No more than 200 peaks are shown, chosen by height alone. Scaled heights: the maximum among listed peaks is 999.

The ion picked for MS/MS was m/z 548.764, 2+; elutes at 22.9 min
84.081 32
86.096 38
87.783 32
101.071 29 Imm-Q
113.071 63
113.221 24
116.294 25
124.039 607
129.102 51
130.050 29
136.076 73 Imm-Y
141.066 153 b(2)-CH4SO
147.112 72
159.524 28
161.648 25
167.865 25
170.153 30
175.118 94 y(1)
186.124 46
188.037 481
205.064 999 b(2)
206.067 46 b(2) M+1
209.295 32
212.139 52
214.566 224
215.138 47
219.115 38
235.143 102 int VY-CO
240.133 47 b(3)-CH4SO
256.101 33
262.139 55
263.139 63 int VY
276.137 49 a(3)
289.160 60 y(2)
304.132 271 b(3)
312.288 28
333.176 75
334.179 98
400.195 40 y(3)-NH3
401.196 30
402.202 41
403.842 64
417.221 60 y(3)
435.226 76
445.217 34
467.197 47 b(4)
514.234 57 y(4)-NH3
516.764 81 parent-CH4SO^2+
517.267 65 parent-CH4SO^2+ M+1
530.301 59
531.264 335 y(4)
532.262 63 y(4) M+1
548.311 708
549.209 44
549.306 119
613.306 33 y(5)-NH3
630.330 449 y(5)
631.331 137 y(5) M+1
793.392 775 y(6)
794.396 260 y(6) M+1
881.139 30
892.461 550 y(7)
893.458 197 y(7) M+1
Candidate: GM[Oxidation]VYVNQNR
ID confidence: near certain, 99%
Not ruled out: none
Modified residues: oxidation on M2 | Molecular formula: C45H73N15O15S | Calculated mass: 1095.5131 Da | Share of listed intensity explained: 60% | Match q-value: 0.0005 | Protein match: Exodeoxyribonuclease 1 (EXO1, P39875) | Protein's organism: Saccharomyces cerevisiae | Order not shown by the fragments: G1-M2

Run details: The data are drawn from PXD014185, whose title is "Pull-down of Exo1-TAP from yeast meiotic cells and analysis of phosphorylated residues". Organism of origin: Saccharomyces cerevisiae. Experimental condition: strain: VBD2070; material: meiotic cells; genotype: ndt80 deletion, Exo1-TAP, inducible CDC5; treatment: CDC5 induction; time: 8 h 15 min in meiosis (1 h 15 min after CDC5 induction); medium: sporulation medium; extract: Exo1-TAP pull-down, excised gel band. The digesting enzyme was trypsin. Instrument = Q Exactive HF-X; fragmentation = HCD.